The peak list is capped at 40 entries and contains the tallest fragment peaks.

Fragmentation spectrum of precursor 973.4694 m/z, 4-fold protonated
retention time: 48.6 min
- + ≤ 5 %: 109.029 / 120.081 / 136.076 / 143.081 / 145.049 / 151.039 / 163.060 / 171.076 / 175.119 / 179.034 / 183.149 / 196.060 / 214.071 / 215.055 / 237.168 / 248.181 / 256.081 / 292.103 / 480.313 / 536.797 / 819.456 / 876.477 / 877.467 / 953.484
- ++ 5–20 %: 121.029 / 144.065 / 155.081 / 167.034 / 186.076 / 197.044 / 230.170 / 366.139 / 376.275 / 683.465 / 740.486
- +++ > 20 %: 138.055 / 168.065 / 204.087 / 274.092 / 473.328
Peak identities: -
Proposed peptide: no reliable match
Observed mass: 3889.848 Da

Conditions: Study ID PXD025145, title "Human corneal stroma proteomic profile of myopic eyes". Sample organism: Homo sapiens. Lenticule stroma pooled, SDT lysis, FASP trypsin digestion, TMT labelling (6 channels), high-pH reversed-phase fractionation; nano-LC C18, Q Exactive positive mode, data-dependent top-10 HCD. Sample details: run type: fraction series; material: corneal stroma tissue (surgical lenticule); clinical group: myopia; tmt channels: low myopia (3 pools) and high myopia (3 pools); fraction: fraction 8. Protein digestion was performed with trypsin. Instrument = Q Exactive; fragmentation = HCD.